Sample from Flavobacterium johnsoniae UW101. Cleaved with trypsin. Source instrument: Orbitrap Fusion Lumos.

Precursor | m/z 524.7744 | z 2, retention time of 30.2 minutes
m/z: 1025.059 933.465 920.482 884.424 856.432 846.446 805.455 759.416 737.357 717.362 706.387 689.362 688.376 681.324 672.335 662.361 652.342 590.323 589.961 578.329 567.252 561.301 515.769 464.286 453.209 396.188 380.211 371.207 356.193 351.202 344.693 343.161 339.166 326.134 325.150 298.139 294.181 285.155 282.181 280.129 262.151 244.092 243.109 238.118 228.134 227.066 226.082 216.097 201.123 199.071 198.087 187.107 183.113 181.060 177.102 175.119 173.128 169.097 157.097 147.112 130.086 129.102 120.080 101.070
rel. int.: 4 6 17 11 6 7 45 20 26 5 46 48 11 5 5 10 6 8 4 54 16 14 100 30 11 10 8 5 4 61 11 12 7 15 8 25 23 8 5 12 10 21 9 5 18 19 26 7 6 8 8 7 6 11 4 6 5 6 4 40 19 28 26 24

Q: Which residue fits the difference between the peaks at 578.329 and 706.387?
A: They sit 128.058 apart, and that matches glutamine (Q) (residue mass 128.059).

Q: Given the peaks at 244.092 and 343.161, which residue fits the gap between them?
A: The gap amounts to 99.069; the matching residue is valine (V) at residue mass 99.068.

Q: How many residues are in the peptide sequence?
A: 9 amino acid residues.

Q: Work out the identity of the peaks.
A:
147.112	y1
294.181	y2
351.202	y3
464.286	y4
578.329	y5
706.387	y6
805.455	y7
920.482	y8
244.092	b2
343.161	b3
129.102	y1-H2O
130.086	y1-NH3
561.301	y5-NH3
689.362	y6-NH3
226.082	b2-H2O
227.066	b2-NH3
325.150	b3-H2O
326.134	b3-NH3
453.209	b4-H2O
567.252	b5-H2O
681.324	b6-NH3
737.357	b7-H2O
884.424	b8-H2O
101.070	a1
216.097	a2
515.769	precursor-H2O++
228.134	int. VQ
243.109	int. QN
285.155	int. NLG
356.193	int. QNL
120.080	imm. F

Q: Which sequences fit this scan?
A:
- QDVQNLGFK: 99%

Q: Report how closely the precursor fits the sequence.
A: Compared with the calculated m/z (524.7747), the error amounts to -0.6 ppm.

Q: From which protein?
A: Large ribosomal subunit protein bL9 (rplI, A5FE75), residues 7 to 15.

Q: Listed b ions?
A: b2 and b3.